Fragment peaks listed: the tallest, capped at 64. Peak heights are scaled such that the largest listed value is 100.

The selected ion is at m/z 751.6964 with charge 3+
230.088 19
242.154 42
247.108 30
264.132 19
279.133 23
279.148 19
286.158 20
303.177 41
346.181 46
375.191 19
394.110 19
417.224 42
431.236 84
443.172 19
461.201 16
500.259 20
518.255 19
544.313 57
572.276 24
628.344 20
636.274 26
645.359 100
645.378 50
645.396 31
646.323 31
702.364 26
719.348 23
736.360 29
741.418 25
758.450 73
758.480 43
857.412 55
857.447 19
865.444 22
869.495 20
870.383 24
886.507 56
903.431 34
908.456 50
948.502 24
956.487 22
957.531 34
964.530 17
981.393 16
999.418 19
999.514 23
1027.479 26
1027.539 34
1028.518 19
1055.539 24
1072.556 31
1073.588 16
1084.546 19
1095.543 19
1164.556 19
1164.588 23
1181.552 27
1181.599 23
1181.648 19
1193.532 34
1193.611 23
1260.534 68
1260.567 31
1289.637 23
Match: VM[Oxidation]VATQQEMM[Oxidation]DAQLTLQQR (0.65); else VM[Oxidation]VATQQEM[Oxidation]MDAQLTLQQR (0.30)
Protein's organism: Mus musculus; Measured neutral mass: 2252.067 Da
Peak identities (best match):
- y2 +QR, 303.177
- y3 +Q, 431.236
- y4 +L, 544.313
- y5 +T, 645.359
- y6 +L, 758.450
- y7 +Q, 886.507
- y8 +A, 957.531
- y9 +D, 1072.556
- b2 +VM[Oxidation], 247.108
- b3 +V, 346.181
- b4 +A, 417.224
- b5 +T, 518.255
- b6 +Q, 646.323
- b8 +QE, 903.431
- y5-NH3, 628.344
- y6-NH3, 741.418
- y7-NH3, 869.495
- y9-NH3, 1055.539
- b5-H2O, 500.259
- int. MM[Oxidation]D, 394.110

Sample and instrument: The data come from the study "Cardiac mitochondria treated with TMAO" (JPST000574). The sample comes from Mus musculus. Enzyme used for proteolysis: trypsin. Run on TripleTOF 5600.